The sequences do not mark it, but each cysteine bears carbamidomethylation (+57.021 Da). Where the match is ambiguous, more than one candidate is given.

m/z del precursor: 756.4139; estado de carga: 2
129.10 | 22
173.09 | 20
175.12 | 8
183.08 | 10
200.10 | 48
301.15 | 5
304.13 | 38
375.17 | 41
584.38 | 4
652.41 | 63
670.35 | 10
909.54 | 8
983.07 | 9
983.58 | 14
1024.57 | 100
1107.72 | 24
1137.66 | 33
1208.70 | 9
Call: TAMAIN[+0.9840]GSIPGPILR - probable or TAMAIN[+0.9840]GSLPGPILR - unlikely
The I/L forms fit the peaks equally well.
Mods: deamidation on N6
Elemental formula: C66H114N18O20S
Calculated mass: 1510.8177 Da
Error: -3.0 ppm
Share of listed intensity explained: 69%
Protein match: Copper resistance protein A (copA-II, Q88C03)
Taxon: Pseudomonas putida
What each peak is, taking the likeliest candidate:
129.10 | 22 ?
173.09 | 20 b2
175.12 | 8 y1
183.08 | 10 ?
200.10 | 48 ?
301.15 | 5 ?
304.13 | 38 b3
375.17 | 41 b4
584.38 | 4 ?
652.41 | 63 y6
670.35 | 10 ?
909.54 | 8 y9
983.07 | 9 ?
983.58 | 14 ?
1024.57 | 100 y10
1107.72 | 24 ?
1137.66 | 33 y11
1208.70 | 9 y12

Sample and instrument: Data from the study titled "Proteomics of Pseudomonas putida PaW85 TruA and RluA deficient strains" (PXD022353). The sample is from Pseudomonas putida KT2440. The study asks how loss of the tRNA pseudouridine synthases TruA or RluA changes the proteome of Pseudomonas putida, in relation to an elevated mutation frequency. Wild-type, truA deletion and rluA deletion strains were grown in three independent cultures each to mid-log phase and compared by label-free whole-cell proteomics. Experimental condition: strain: PaW85 (KT2440 isogenic); material: whole cells; genotype: wild type; medium: M9 glucose + casamino acids; time: mid-log phase. The proteins underwent trypsin digestion. The mass spectrometer was LTQ Orbitrap XL.